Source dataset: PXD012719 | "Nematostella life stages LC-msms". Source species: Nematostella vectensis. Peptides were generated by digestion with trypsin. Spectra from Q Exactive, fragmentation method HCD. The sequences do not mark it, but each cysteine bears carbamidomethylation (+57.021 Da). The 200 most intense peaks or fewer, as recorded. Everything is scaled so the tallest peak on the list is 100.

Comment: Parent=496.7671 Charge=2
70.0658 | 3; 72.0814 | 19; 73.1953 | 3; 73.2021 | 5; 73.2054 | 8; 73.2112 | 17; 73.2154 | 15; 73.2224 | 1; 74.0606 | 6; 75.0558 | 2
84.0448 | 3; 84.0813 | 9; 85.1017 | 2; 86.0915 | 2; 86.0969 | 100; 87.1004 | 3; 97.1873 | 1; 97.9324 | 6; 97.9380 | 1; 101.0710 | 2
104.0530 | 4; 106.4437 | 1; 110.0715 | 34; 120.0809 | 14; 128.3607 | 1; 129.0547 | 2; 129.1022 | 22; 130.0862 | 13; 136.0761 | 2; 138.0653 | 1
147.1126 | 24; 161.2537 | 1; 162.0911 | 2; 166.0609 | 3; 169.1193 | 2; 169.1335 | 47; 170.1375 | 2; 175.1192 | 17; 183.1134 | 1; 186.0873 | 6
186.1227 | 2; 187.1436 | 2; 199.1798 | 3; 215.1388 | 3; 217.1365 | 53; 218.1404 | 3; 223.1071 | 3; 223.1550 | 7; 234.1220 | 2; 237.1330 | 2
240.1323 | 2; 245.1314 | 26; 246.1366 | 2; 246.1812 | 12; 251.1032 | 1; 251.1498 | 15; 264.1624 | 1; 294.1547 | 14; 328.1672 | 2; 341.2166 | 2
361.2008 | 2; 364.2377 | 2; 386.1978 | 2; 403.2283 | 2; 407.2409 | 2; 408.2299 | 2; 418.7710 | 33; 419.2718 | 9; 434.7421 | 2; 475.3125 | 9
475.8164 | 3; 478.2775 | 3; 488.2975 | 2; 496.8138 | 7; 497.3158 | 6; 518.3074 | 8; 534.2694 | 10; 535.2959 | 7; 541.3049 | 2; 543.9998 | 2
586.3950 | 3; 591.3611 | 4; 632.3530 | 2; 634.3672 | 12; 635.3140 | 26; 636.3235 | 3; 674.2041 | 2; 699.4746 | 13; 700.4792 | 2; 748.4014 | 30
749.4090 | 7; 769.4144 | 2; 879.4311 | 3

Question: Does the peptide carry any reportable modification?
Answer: No reportable modification.

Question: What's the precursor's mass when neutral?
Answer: Multiplying (m/z − 1.00728) by 2 gives a neutral mass of 991.520 Da.

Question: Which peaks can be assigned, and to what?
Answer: T immonium at 74.0606, L/I immonium at 86.0969, L/I immonium isotope at 87.1004, M immonium at 104.0530, y1 at 175.1192, a2 at 217.1365, a2 isotope at 218.1404, b2 at 245.1314, b2 isotope at 246.1366, y3-NH3 at 386.1978, y3 at 403.2283, y4 at 534.2694, y5 at 635.3140, y6 at 748.4014, y6 isotope at 749.4090, y7 at 879.4311

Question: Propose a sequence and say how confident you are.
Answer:
1) LMITMLDR, probability 99%

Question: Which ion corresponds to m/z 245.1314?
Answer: The peak at m/z 245.1314 is assigned to b2, which represents the first 2 residues (LM), charge 1+.

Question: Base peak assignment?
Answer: The identity of the m/z 86.0969 peak is L/I immonium: the immonium ion of leucine or isoleucine.

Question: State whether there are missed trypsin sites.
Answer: It has none.